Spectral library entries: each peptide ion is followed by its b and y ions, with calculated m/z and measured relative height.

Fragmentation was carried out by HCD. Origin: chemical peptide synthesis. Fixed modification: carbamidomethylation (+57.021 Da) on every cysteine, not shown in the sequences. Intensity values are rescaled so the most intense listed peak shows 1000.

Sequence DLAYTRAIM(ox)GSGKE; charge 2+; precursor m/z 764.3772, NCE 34
148.060(137) <y1>,229.118(1000) <b2>,276.155(417) <y2>,
300.155(533) <b3>,333.177(343) <y3>,396.206(11) <b7++>,
420.209(111) <y4>,463.219(31) <b4>,477.230(300) <y5>,
533.271(29) <y10++>,564.266(27) <b5>,614.803(95) <y11++>,
624.266(128) <y6>,650.322(155) <y12++>,690.851(37) <b13++>,
706.864(188) <y13++>,720.367(136) <b6>,737.350(50) <y7>,
791.405(133) <b7>,808.387(38) <y8>,904.489(306) <b8>,
964.488(42) <y9>,1051.524(169) <b9>,1065.536(93) <y10>,
1108.546(73) <b10>,1195.578(138) <b11>,1228.599(60) <y11>,
1252.599(168) <b12>,1299.636(63) <y12>

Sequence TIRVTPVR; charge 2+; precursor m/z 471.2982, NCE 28
175.119(1000) <y1>,215.139(162) <b2>,286.182(29) <y5++>,
334.708(192) <b6++>,364.232(93) <y6++>,371.240(291) <y3>,
384.242(23) <b7++>,420.774(58) <y7++>,470.309(51) <b4>,
472.288(226) <y4>,571.356(625) <y5>,668.409(14) <b6>,
727.457(14) <y6>,767.477(687) <b7>

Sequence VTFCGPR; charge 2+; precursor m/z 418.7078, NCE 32
175.119(59) <y1>,201.123(179) <b2>,245.116(16) <y4++>,
272.172(33) <y2>,318.650(60) <y5++>,329.193(264) <y3>,
369.174(10) <y6++>,489.224(519) <y4>,636.292(1000) <y5>,
737.340(662) <y6>

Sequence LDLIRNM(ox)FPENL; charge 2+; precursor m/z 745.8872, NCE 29
132.102(37) <y1>,229.118(326) <b2>,246.145(308) <y2>,
342.202(213) <b3>,363.219(4) <b6++>,375.187(25) <y3>,
436.737(92) <b7++>,455.286(18) <b4>,472.240(681) <y4>,
510.271(77) <b8++>,558.797(44) <b9++>,575.290(4) <y9++>,
611.388(118) <b5>,619.309(95) <y5>,623.318(55) <b10++>,
631.832(11) <y10++>,680.340(44) <b11++>,725.430(52) <b6>,
872.466(217) <b7>,880.387(5) <y7>,1019.534(1000) <b8>,
1036.488(132) <y8>,1149.572(49) <y9>,1245.630(248) <b10>,
1262.656(30) <y10>,1359.673(32) <b11>,1377.683(21) <y11>

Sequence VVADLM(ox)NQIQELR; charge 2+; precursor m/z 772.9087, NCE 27
175.119(446) <y1>,199.144(979) <b2>,270.181(241) <b3>,
288.203(454) <y2>,385.208(370) <b4>,417.246(576) <y3>,
498.292(180) <b5>,524.266(160) <y8++>,545.304(1000) <y4>,
580.808(224) <y9++>,638.322(69) <y10++>,645.328(150) <b6>,
658.388(647) <y5>,673.840(427) <y11++>,723.375(176) <y12++>,
759.371(71) <b7>,786.447(308) <y6>,887.429(128) <b8>,
900.490(905) <y7>,1000.513(130) <b9>,1047.525(768) <y8>,
1128.572(54) <b10>,1160.609(292) <y9>,1257.614(55) <b11>,
1275.636(416) <y10>,1346.673(667) <y11>,1370.698(26) <b12>,
1445.742(18) <y12>

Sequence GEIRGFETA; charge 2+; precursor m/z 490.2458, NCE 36
187.071(166) <b2>,191.103(610) <y2>,300.155(25) <b3>,
330.677(9) <b6++>,395.198(4) <b7++>,445.722(11) <b8++>,
456.257(214) <b4>,513.278(133) <b5>,660.346(458) <b6>,
680.336(77) <y6>,789.389(1000) <b7>,793.420(130) <y7>,
890.437(62) <b8>

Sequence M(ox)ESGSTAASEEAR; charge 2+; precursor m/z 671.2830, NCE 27
175.119(55) <y1>,246.156(136) <y2>,277.085(842) <b2>,
364.117(299) <b3>,375.199(101) <y3>,421.139(99) <b4>,
461.217(8) <y9++>,504.241(101) <y4>,508.171(108) <b5>,
533.244(33) <y11++>,591.273(430) <y5>,609.218(37) <b6>,
680.256(62) <b7>,733.348(463) <y7>,751.293(51) <b8>,
834.395(461) <y8>,838.325(15) <b9>,921.427(261) <y9>,
967.367(13) <b10>,978.449(655) <y10>,1065.481(1000) <y11>,
1096.410(17) <b11>,1194.523(97) <y12>

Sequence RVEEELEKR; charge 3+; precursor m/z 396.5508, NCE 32
152.111(24) <y2++>,175.119(451) <y1>,193.113(13) <b3++>,
216.632(25) <y3++>,256.177(282) <b2>,257.635(6) <b4++>,
273.174(195) <y4++>,303.214(768) <y2>,322.156(7) <b5++>,
337.695(44) <y5++>,385.219(688) <b3>,402.217(8) <y6++>,
432.257(1000) <y3>,466.738(4) <y7++>,507.267(14) <b8++>,
514.262(1000) <b4>,516.272(69) <y8++>,545.341(522) <y4>,
643.305(882) <b5>,674.383(141) <y5>,756.389(73) <b6>,
803.426(41) <y6>,885.431(28) <b7>,932.468(21) <y7>,
1013.526(4) <b8>,1031.537(8) <y8>

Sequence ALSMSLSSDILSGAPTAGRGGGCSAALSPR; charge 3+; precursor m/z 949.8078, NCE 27
175.119(13) <y1>,185.128(78) <b2>,272.160(187) <b3>,
359.204(7) <y3>,403.201(18) <b4>,472.288(9) <y4>,
490.233(79) <b5>,543.325(8) <y5>,603.317(41) <b6>,
614.362(13) <y6>,623.309(61) <y13++>,658.828(24) <y14++>,
690.349(29) <b7>,701.394(10) <y7>,709.352(14) <y15++>,
757.878(445) <y16++>,777.381(7) <b8>,793.397(84) <y17++>,
821.908(425) <y18++>,865.424(637) <y19++>,892.408(69) <b9>,
918.446(9) <y9>,921.966(633) <y20++>,978.508(270) <y21++>,
1005.492(52) <b10>,1032.489(14) <y11>,1036.021(293) <y22++>,
1079.537(479) <y23++>,1118.576(14) <b11>,1123.053(1000) <y24++>,
1179.595(358) <y25++>,1188.590(8) <y12>,1205.608(15) <b12>,
1223.111(400) <y26++>,1262.630(9) <b13>,1288.626(106) <b28++>,
1288.631(106) <y27++>,1332.147(156) <y28++>,1333.667(60) <b14>

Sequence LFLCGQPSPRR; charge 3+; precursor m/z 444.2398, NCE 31
175.119(117) <y1>,261.160(260) <b2>,306.682(74) <y5++>,
370.712(8) <y6++>,374.244(7) <b3>,399.222(102) <y7++>,
428.273(20) <y3>,479.238(539) <y8++>,534.274(5) <b4>,
535.780(1000) <y9++>,609.314(375) <y10++>,612.358(112) <y5>,
797.438(24) <y7>

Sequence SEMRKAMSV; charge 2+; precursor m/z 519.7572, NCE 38
118.086(362) <y1>,205.118(1000) <y2>,217.082(548) <b2>,
336.159(50) <y3>,348.122(29) <b3>,352.181(341) <b6++>,
411.720(178) <y7++>,417.702(177) <b7++>,461.218(202) <b8++>,
476.241(89) <y8++>,504.223(242) <b4>,535.291(59) <y5>,
632.318(518) <b5>,691.392(142) <y6>,703.356(736) <b6>,
822.432(417) <y7>,834.396(573) <b7>,921.428(84) <b8>,
951.475(60) <y8>

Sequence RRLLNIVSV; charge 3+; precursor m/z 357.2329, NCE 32
118.086(217) <y1>,157.108(16) <b2++>,205.118(201) <y2>,
213.650(16) <b3++>,270.192(32) <b4++>,327.214(1000) <b5++>,
383.756(316) <b6++>,433.290(120) <b7++>,476.806(38) <b8++>,
539.378(17) <b4>,653.421(159) <b5>,766.505(81) <b6>,
865.573(10) <b7>

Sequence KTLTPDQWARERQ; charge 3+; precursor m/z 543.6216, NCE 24
147.076(170) <y1>,230.150(61) <b2>,303.178(16) <y2>,
343.234(26) <b3>,444.282(28) <b4>,487.252(179) <y7++>,
593.292(217) <y9++>,643.815(187) <y10++>,656.361(46) <b6>,
700.357(622) <y11++>,750.881(1000) <y12++>

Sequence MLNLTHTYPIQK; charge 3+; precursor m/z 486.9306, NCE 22
147.113(30) <y1>,245.132(129) <b2>,275.171(10) <y2>,
359.175(31) <b3>,443.743(33) <y7++>,485.308(40) <y4>,
487.742(11) <b8++>,494.267(76) <y8++>,550.809(69) <y9++>,
607.830(1000) <y10++>,656.840(13) <b11++>,664.372(724) <y11++>,
710.365(13) <b6>,749.419(14) <y6>,886.478(14) <y7>